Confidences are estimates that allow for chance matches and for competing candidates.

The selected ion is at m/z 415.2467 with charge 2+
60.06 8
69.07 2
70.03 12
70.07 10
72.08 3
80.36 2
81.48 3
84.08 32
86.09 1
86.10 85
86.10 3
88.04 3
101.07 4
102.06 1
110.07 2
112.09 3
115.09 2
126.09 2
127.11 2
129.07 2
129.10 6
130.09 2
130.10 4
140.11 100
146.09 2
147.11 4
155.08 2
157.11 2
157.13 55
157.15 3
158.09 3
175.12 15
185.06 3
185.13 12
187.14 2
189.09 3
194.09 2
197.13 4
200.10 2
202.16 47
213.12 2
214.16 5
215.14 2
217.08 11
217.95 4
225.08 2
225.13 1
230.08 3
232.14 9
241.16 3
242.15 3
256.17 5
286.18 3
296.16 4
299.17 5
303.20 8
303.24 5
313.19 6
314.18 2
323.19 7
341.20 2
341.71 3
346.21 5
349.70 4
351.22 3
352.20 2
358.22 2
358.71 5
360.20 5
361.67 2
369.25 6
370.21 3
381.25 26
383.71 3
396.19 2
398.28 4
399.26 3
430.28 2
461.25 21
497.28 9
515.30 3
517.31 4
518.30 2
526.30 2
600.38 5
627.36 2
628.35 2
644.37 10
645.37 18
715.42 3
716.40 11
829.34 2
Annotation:
m/z 175.12: y(1) +R
m/z 232.14: y(2) +G
m/z 360.20: y(3) +Q
m/z 461.25: y(4) +T
m/z 645.37: y(5) +K(+56.03)
m/z 323.19: y(5)++
m/z 716.40: y(6) +A
m/z 358.71: y(6)++
m/z 185.13: b(2) +IA
m/z 369.25: b(3) +K(+56.03)
m/z 158.09: y(1)-NH3
m/z 627.36: y(5)-H2O
m/z 628.35: y(5)-NH3
m/z 314.18: y(5)-H2O++
m/z 349.70: y(6)-H2O++
m/z 157.13: a(2)
m/z 86.10: imm L/I
m/z 101.07: imm Q
m/z 112.09: imm R-NH3
Candidate: IAK(+56.03)TQGR (strong)
Modified residues: propionylation on K3 | Formula: C35H64N12O11 | Precursor error: -3.5 ppm | Bond coverage: 6 of 6 | Protein's organism: Homo sapiens

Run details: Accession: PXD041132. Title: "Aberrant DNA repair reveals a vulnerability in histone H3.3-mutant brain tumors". The sample was obtained from Homo sapiens. Enzymatic digestion was performed using trypsin. The instrument was Q Exactive HF, and the fragmentation method was HCD.